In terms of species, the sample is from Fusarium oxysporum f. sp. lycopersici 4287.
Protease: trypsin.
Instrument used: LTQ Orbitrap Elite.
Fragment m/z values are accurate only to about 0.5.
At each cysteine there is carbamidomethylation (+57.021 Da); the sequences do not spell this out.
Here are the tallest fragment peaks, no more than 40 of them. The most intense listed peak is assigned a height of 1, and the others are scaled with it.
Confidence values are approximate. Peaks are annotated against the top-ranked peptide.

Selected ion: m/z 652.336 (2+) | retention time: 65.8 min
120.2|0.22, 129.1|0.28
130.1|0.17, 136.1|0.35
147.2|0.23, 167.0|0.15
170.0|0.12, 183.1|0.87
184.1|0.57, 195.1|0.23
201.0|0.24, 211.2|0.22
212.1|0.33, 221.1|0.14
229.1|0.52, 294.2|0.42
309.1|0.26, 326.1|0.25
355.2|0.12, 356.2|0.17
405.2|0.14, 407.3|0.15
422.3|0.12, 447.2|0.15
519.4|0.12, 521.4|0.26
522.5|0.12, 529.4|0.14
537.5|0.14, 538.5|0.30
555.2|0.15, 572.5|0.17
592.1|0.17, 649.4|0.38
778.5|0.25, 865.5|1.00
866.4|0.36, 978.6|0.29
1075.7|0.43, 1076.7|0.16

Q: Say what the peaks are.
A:
- y1, 147.2
- y2, 294.2
- y3, 407.3
- y4, 521.4
- y5, 592.1
- y6, 649.4
- y7, 778.5
- y8, 865.5
- y9, 978.6
- y10, 1075.7
- y10^2, 538.5
- b2, 229.1
- b3, 326.1
- y1-18, 129.1
- y10-18^2, 529.4
- b2-18, 211.2
- b2-17, 212.1
- b3-17, 309.1
- b4-17, 422.3
- a2, 201.0
- F immonium, 120.2
- y4 iso1, 522.5
- y8 iso1, 866.4
- y10 iso1, 1076.7

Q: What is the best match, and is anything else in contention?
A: NNPISEGANLFK
Chance of being right: 0.99

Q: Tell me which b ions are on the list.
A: b2 and b3.

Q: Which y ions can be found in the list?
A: y1, y2, y3, y4, y5, y6, y7, y8, y9 and y10.